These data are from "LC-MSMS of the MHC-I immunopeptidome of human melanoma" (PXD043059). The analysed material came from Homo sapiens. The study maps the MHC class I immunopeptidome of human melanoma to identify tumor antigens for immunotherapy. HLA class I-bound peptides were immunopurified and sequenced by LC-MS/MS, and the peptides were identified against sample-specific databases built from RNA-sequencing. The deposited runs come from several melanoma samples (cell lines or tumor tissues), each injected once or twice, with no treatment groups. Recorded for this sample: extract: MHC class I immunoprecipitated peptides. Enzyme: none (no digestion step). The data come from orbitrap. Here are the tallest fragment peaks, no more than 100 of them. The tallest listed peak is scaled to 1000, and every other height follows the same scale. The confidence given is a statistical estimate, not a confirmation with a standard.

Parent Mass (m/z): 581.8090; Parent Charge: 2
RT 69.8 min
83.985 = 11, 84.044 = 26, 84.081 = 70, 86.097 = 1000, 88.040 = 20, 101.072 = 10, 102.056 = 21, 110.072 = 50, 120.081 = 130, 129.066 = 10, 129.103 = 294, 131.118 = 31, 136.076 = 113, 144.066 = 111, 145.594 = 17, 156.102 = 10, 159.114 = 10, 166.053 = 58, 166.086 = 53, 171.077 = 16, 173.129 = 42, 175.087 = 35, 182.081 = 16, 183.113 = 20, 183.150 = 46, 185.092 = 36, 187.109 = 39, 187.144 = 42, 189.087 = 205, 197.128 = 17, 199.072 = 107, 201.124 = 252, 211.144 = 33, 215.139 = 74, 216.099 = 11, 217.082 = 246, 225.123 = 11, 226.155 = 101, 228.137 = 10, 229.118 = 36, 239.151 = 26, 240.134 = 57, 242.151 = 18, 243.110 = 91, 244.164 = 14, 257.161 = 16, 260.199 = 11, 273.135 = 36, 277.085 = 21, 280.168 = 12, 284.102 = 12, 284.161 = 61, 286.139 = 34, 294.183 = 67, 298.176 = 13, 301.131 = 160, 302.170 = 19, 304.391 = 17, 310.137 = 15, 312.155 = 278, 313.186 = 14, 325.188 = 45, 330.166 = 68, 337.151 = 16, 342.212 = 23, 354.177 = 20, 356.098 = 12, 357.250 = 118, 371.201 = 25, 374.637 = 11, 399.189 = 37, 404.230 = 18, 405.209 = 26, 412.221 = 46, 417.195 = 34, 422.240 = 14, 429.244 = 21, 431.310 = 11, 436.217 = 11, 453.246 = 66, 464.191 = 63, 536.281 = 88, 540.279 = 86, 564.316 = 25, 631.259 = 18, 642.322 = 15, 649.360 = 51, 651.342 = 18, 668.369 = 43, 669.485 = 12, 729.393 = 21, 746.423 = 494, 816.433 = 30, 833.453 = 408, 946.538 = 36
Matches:
* DTISPLNQKF (confidence 0.99)
Precursor mass error: +0.4 ppm
Matched intensity: 68%
Backbone bonds with an ion: 8 of 9
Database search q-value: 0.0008
Organism: Homo sapiens
Order not fixed by the main ion series: D1-T2
Marked peaks: 84.044 -> Q-NH3 immonium; 84.081 -> K-NH3 immonium; 86.097 -> L/I immonium; 88.040 -> a(1); 101.072 -> Q immonium; 120.081 -> F immonium; 166.086 -> y(1); 173.129 -> internal IS-CO; 183.113 -> internal IS-H2O; 183.150 -> internal PL-CO; 185.092 -> internal SP; 187.144 -> internal TI-CO; 189.087 -> a(2); 197.128 -> internal TI-H2O; 199.072 -> b(2)-H2O; 201.124 -> internal IS; 211.144 -> internal PL; 215.139 -> internal TI; 217.082 -> b(2); 243.110 -> internal NQ; 257.161 -> internal QK; 294.183 -> y(2); 298.176 -> internal ISP; 302.170 -> a(3); 312.155 -> b(3)-H2O; 325.188 -> y(5)²⁺; 330.166 -> b(3); 371.201 -> internal NQK; 399.189 -> b(4)-H2O; 404.230 -> y(3)-H2O; 405.209 -> y(3)-NH3; 412.221 -> internal SPLN; 417.195 -> b(4); 422.240 -> y(3); 453.246 -> internal PLNQ; 536.281 -> y(4); 649.360 -> y(5); 729.393 -> y(6)-NH3; 746.423 -> y(6); 816.433 -> y(7)-NH3; 833.453 -> y(7); 946.538 -> y(8)